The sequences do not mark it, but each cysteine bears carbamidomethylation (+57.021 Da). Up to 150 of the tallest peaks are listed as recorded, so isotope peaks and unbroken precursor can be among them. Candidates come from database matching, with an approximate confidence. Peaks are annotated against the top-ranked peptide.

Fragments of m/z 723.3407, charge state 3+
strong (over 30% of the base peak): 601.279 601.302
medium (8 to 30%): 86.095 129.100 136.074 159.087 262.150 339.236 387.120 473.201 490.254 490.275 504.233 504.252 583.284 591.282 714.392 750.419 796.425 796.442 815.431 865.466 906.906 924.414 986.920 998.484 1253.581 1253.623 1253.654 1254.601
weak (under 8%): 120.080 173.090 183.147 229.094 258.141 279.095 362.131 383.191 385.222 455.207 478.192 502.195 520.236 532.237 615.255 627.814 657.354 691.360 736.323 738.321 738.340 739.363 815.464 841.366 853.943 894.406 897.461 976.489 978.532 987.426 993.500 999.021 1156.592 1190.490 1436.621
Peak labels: 504.252: y4; 601.302: y5 +P; 714.392: y6 +I; 815.431: y7 +T; 478.192: b5; 591.282: b6 +L; 841.366: b8 +YS; 1190.490: b11 +AYD; 258.141: y2-H2O; 583.284: y5-H2O; 736.323: b7-H2O; 894.406: b9-H2O; 1436.621: b13-H2O; 86.095: imm(L/I); 136.074: imm(Y)
Top hit: AAGYDLYSAYDYTIPPMEK [strong, 90%]
Modified residues: none | Monoisotopic mass: 2166.9820 Da | Precursor mass error: +8.4 ppm | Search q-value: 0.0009 | Organism: Homo sapiens | Precursor neutral mass: 2167.000 Da

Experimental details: Organism(s): Homo sapiens. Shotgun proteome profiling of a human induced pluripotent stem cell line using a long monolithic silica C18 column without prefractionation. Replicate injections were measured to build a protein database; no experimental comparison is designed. Tryptic peptides from 4 µg cell lysate, injected onto 2 m monolithic silica C18 capillary column (100 µm i.d.), 8 h gradient at 500 nL/min, TripleTOF 5600. The digesting enzyme was trypsin. The mass spectrometer used for acquisition was TripleTOF 5600.